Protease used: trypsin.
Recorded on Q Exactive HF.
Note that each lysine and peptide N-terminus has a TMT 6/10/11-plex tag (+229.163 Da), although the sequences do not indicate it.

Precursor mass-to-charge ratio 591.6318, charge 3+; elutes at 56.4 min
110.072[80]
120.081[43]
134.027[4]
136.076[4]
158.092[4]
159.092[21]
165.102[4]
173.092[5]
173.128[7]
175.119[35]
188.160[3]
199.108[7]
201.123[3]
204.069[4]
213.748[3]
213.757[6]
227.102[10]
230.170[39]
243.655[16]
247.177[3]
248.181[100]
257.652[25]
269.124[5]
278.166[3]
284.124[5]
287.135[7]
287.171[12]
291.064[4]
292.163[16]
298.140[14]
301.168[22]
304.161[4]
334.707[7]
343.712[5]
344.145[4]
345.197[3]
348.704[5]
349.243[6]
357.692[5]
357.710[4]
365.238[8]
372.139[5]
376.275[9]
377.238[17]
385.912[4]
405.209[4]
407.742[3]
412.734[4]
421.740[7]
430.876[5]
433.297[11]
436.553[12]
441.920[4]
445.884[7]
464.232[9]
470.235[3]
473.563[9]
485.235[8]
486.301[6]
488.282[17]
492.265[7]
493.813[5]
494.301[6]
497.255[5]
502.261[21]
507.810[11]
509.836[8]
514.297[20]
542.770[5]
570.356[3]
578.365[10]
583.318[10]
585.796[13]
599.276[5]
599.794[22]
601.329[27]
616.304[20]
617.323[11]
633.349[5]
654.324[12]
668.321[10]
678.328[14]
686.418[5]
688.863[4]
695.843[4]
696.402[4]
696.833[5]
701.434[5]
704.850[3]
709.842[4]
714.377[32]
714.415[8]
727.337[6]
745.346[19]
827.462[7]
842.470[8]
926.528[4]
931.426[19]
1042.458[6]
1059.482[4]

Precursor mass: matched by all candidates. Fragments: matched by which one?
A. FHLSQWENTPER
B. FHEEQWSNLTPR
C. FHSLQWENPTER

FHSLQWENPTER (C).

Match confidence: near certain, 99%
Fragment assignments: 110.072 [immonium H], 120.081 [immonium F], 158.092 [y1-NH3], 159.092 [immonium W], 173.128 [SL-CO internal], 175.119 [y1], 199.108 [PT internal], 201.123 [SL internal], 230.170 [cleaved tag], 257.652 [b2++], 287.135 [y2-NH3], 292.163 [b3-H2O++], 301.168 [b3++], 304.161 [y2], 348.704 [b4-H2O++], 349.243 [a1], 357.710 [b4++], 377.238 [b1], 405.209 [y3], 412.734 [b5-H2O++], 421.740 [b5++], 485.235 [y4-NH3], 486.301 [a2], 502.261 [y4], 514.297 [b2], 583.318 [b3-H2O], 599.276 [y5-NH3], 601.329 [b3], 616.304 [y5], 686.418 [a4], 696.402 [b4-H2O], 714.415 [b4], 727.337 [y6-H2O], 745.346 [y6], 842.470 [b5], 931.426 [y7], 1042.458 [y8-NH3], 1059.482 [y8]